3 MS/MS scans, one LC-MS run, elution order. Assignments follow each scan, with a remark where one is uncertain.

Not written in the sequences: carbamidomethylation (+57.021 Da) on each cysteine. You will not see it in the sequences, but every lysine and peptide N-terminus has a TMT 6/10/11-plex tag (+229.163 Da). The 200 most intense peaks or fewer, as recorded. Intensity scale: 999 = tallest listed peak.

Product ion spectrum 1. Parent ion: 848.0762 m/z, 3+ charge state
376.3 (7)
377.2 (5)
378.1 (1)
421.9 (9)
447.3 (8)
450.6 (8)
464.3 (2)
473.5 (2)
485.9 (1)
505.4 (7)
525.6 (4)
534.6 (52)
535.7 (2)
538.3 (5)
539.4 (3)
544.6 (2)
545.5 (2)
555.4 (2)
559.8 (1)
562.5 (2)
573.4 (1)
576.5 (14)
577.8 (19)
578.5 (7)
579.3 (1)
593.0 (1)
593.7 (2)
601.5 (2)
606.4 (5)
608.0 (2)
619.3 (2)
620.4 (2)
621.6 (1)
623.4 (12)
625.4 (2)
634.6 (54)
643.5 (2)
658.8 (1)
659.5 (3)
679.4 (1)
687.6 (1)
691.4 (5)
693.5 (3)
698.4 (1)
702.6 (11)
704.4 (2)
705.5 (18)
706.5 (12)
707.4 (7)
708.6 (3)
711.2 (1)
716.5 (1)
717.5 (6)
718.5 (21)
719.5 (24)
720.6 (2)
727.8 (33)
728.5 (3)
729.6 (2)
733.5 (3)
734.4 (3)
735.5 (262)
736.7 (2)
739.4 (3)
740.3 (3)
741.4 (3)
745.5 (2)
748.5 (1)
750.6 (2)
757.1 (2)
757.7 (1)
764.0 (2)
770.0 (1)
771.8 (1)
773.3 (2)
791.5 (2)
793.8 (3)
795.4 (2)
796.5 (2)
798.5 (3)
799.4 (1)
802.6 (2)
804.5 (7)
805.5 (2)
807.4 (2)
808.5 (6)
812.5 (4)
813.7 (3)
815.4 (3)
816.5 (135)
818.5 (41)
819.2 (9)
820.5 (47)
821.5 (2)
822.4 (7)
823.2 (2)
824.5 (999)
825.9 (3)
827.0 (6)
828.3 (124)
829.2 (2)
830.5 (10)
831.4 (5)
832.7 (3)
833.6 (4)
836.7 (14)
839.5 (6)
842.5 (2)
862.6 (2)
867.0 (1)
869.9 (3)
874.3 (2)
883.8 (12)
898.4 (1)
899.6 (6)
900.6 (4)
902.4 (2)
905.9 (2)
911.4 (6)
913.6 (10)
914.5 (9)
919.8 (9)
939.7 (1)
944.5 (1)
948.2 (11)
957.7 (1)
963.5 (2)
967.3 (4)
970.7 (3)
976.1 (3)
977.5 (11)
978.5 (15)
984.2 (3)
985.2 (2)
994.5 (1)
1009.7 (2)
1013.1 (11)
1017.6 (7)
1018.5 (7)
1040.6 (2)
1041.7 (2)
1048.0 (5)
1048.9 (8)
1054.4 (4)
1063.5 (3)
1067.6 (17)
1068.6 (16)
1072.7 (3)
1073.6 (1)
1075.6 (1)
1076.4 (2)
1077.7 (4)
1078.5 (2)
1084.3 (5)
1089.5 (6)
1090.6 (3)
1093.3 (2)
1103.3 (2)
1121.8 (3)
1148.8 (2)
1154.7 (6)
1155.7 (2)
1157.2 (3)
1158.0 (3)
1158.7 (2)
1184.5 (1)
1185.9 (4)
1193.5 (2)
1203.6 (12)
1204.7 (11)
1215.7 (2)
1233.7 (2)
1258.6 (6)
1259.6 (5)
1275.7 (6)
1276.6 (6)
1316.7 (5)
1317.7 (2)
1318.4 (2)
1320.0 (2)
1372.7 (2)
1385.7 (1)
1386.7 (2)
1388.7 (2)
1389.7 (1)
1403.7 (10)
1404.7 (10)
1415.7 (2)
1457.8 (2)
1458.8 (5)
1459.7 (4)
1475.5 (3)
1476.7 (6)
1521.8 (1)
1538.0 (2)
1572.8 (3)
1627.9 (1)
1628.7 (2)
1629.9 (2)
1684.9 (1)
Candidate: FSCWYDADLSPAGHEEAK picked at isotope +1, 0.80
Peaks accounted for:
- y8^2+, 534.6
- y10^2+, 634.6
- y12-H2O^2+, 718.5
- y12^2+, 727.8
- y5-H2O, 824.5

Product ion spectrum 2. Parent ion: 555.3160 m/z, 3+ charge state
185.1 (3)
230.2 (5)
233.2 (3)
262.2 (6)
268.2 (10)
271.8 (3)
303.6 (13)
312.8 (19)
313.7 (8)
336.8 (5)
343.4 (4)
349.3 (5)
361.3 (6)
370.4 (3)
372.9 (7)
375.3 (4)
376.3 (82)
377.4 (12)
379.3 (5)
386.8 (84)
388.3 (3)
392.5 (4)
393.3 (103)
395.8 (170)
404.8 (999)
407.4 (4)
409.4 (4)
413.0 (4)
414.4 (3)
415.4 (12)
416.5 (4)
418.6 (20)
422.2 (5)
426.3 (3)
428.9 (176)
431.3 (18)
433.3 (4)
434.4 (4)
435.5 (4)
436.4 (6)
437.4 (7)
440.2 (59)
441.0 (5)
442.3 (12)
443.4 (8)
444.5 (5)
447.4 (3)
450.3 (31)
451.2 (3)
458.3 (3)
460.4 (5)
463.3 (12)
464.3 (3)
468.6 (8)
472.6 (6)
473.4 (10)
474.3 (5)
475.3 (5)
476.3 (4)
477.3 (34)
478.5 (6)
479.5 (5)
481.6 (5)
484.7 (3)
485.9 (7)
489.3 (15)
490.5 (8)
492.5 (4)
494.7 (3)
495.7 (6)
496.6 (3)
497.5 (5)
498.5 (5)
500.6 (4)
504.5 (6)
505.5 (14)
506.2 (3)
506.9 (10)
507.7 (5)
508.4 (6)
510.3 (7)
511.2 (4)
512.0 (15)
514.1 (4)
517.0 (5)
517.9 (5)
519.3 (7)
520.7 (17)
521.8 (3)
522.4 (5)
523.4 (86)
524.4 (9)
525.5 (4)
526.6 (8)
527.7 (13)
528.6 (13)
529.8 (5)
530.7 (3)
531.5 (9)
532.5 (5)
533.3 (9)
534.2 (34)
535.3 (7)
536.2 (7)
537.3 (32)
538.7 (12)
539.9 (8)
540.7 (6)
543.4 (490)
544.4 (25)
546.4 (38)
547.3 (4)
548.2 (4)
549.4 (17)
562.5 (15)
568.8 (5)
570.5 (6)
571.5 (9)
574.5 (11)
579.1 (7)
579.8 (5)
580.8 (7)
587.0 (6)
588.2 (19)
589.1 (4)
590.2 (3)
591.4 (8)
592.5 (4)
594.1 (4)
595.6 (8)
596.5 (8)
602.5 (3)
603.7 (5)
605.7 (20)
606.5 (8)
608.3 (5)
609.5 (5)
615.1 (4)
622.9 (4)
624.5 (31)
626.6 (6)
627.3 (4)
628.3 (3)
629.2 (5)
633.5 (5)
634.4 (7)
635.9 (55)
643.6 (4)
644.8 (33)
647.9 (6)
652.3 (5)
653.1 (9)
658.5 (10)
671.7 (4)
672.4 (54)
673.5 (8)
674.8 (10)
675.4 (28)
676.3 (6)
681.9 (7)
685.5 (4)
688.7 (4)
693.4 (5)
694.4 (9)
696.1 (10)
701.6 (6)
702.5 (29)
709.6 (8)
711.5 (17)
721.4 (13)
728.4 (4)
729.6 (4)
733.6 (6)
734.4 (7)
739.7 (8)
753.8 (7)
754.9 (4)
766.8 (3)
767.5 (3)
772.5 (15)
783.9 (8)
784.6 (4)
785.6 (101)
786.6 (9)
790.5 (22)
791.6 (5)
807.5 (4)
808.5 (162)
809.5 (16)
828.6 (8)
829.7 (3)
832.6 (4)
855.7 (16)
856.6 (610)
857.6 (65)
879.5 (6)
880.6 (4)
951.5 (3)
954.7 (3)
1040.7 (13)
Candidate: EIT(fo)ALAPSTM(ox)K, 0.75
Peaks accounted for:
- y1, 376.3
- y1 iso1, 377.4
- b5^2+, 393.3
- y5-H2O^2+, 395.8
- y5^2+, 404.8
- b6^2+, 428.9
- y6^2+, 440.2
- b7^2+, 477.3
- y2, 523.4
- y2 iso1, 524.4
- y3, 624.5
- b10-H2O^2+, 635.9
- b4, 672.4
- b4 iso1, 673.5
- b5, 785.6
- b5 iso1, 786.6
- y5-H2O, 790.5
- y5-H2O iso1, 791.6
- y5, 808.5
- y5 iso1, 809.5
- b6, 856.6
- b6 iso1, 857.6

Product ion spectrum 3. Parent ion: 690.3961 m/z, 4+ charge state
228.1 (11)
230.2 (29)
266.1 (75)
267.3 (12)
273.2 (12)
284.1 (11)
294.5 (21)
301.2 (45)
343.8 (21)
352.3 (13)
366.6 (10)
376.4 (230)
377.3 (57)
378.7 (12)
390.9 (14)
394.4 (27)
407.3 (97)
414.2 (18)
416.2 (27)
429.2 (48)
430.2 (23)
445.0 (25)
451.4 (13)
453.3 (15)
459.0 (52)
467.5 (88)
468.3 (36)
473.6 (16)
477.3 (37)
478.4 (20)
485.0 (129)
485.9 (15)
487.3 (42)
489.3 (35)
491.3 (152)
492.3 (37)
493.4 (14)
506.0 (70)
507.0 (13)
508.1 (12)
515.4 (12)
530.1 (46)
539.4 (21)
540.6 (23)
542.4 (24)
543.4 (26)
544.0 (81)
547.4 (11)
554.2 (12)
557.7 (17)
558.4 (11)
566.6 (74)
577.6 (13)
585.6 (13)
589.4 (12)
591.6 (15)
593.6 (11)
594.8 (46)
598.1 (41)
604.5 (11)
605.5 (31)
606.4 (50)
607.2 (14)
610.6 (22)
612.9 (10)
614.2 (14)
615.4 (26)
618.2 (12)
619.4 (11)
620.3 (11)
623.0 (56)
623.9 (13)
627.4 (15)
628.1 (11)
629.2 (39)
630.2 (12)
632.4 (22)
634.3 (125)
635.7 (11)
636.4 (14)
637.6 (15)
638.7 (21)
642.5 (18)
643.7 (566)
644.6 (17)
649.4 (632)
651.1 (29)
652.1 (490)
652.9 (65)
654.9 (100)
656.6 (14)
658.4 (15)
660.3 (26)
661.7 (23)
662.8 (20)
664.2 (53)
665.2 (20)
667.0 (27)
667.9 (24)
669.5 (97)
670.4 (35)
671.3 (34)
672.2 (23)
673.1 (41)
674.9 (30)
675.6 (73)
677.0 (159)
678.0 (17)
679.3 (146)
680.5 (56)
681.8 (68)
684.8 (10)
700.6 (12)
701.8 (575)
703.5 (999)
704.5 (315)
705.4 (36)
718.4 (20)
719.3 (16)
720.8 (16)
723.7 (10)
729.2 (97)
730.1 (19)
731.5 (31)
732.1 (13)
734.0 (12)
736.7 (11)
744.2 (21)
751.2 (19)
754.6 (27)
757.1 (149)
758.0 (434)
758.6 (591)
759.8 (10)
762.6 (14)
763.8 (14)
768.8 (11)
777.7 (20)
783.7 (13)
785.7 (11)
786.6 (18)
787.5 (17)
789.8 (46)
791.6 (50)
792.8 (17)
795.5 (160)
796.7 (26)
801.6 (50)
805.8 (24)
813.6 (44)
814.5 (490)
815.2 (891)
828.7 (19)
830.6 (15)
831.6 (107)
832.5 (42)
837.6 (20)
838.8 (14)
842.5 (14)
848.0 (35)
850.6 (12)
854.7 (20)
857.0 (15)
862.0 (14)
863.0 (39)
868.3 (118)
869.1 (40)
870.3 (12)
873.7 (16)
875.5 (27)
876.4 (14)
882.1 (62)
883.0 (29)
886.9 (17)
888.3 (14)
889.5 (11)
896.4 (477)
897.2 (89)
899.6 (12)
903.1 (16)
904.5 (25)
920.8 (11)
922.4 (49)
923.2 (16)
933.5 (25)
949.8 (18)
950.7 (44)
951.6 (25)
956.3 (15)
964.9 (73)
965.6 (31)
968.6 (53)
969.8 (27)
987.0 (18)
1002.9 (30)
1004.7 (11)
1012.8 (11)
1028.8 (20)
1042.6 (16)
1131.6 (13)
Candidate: KVTEGLTDVILYHQPDDK, 0.99
Mods: only the fixed ones
Mass error: +1.1 ppm
Intensity explained: 47%
Specificity: one end was not made by the enzyme
Stretches of unproven order: K1-L6, T7-D8
Peaks accounted for:
- y1, 376.4
- y1 iso1, 377.3
- y6^2+, 485.0
- y2, 491.3
- y2 iso1, 492.3
- b6^2+, 544.0
- y3, 606.4
- y3 iso1, 607.2
- b13^3+, 643.7
- b8^2+, 652.1
- b2-NH3, 669.5
- b2-NH3 iso1, 670.4
- y9^2+, 679.3
- b9^2+, 701.8
- y4, 703.5
- y4 iso1, 704.5
- y10^2+, 729.2
- b16^3+, 757.1
- b10^2+, 758.0
- b17^3+, 795.5
- b11^2+, 814.5
- y5, 831.6
- y5 iso1, 832.5
- b12^2+, 896.4
- y6, 968.6

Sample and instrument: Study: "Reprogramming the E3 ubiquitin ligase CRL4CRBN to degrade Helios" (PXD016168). Biological source: Homo sapiens. Conditions of this sample: run type: fraction series; strain: Jurkat; material: cells; health: T-cell acute lymphoblastic leukemia cell line; time: 4 hours; tmt channels: vehicle (DMSO) x3, ALV1 1 µM, ALV2 1 µM; fraction: 17. Proteins were digested with trypsin. These are CID spectra acquired on Orbitrap Fusion Lumos. Low-resolution MS/MS; allow 0.5 m/z on fragment masses.